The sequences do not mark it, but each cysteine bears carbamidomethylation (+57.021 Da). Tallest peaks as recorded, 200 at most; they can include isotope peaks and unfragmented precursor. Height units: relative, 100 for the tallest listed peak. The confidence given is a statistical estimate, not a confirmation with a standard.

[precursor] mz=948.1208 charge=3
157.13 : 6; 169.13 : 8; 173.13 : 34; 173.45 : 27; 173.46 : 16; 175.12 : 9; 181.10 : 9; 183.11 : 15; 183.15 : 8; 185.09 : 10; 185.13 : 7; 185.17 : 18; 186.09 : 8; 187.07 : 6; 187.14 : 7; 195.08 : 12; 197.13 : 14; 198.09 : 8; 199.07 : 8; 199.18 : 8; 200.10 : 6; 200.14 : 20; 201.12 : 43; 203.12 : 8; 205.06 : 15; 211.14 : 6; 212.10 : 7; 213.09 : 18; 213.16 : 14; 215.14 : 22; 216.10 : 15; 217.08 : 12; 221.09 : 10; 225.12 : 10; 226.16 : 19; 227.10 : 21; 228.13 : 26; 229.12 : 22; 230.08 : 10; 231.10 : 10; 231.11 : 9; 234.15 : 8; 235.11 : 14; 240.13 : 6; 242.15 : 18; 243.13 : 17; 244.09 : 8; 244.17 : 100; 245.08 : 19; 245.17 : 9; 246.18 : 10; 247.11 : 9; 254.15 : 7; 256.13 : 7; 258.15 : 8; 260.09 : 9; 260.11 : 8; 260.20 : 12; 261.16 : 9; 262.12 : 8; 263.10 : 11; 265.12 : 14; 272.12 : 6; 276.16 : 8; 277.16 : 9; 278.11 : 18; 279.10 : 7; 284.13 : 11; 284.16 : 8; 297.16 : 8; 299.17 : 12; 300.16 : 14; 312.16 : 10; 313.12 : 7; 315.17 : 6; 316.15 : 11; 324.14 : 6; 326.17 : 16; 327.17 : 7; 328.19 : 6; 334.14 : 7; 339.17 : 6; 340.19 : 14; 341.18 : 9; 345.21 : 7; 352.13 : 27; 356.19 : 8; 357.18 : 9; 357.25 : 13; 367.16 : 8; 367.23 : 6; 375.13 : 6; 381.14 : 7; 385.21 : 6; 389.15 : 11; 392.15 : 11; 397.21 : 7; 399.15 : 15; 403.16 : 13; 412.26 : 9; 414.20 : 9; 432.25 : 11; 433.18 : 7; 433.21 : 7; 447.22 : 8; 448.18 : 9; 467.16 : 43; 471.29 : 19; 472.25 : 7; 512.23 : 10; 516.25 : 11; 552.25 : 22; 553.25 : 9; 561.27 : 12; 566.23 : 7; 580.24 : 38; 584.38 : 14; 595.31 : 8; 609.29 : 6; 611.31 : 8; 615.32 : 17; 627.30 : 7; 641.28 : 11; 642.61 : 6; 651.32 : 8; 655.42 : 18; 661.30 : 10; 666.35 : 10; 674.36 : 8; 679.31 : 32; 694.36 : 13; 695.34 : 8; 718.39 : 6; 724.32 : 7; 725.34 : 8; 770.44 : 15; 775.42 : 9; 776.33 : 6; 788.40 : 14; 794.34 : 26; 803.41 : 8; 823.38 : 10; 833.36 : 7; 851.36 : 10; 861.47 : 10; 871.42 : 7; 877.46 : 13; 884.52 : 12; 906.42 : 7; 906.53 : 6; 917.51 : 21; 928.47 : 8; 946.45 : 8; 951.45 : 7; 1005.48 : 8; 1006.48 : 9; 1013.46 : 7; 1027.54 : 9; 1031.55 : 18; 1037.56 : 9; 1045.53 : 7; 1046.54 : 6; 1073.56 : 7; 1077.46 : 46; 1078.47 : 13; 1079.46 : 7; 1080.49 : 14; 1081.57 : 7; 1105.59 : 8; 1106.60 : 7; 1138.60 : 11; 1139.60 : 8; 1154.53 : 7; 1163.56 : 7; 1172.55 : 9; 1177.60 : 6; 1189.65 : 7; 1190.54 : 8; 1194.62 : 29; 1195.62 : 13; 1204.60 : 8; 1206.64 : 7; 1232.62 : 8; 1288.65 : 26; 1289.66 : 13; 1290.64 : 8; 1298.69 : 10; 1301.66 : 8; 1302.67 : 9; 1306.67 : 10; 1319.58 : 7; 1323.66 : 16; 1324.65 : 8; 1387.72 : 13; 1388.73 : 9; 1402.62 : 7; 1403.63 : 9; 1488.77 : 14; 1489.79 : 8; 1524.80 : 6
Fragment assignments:
- 244.17: y2 +PK
- 357.25: y3 +I
- 471.29: y4 +N
- 584.38: y5 +L
- 655.42: y6 +A
- 770.44: y7 +D
- 917.51: y8 +F
- 1031.55: y9 +N
- 1194.62: y10 +Y
- 1323.66: y11 +E
- 205.06: b2 +M(+15.99)G
- 352.13: b3 +F
- 467.16: b4 +D
- 580.24: b5 +I
- 679.31: b6 +V
- 794.34: b7 +D
- 851.36: b8 +G
- 1077.46: b10 +PE
- 1190.54: b11 +I
- 1319.58: b12 +E
- 226.16: y2-H2O
- 1177.60: y10-NH3
- 403.16: b4-CH4SO
- 516.25: b5-CH4SO
- 615.32: b6-CH4SO
- 661.30: b6-H2O
- 776.33: b7-H2O
- 833.36: b8-H2O
- 1013.46: b10-CH4SO
- 1402.62: b13-H2O
- 324.14: a3
- 552.25: a5
- 651.32: a6
- 272.12: int VDG
- 284.13: int GPE
- 299.17: int ALN
- 300.16: int DAL
- 328.19: int DIV
- 334.14: int FDA
- 340.19: int PEI
- 385.21: int IVDG
- 397.21: int GPEI
- 399.15: int DGPE
- 412.26: int ALNI
- 414.20: int DALN
- 433.21: int GFDI
- 447.22: int FDAL
- 448.18: int NFDA
- 245.17: y2 13C
- 553.25: a5 13C
- 1078.47: b10 13C
- 1079.46: b10 13C2
- 1195.62: y10 13C
- 1324.65: y11 13C
- 1403.63: b13-H2O 13C
ID: M(+15.99)GFDIVDGPEIETVEYNFDALNIPK [99%]
Mods: oxidation on M1
Elemental formula: C128H192N28O43S
Monoisotopic mass: 2841.3419 Da
Bonds covered: 20 of 24
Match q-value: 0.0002
Neutral mass: 2841.341 Da
Order taken from the database: M1-G2, P9-E10, T13-V14, P24-K25

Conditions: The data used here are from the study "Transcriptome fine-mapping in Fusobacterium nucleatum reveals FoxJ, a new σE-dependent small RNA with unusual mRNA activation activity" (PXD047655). Derived from Fusobacterium nucleatum subsp. nucleatum ATCC 23726. Sample conditions: strain: ATCC 23726; material: cells; genome: NZ_CP028109.1. The peptides result from digestion with trypsin. Instrument = Orbitrap Fusion; fragmentation = HCD.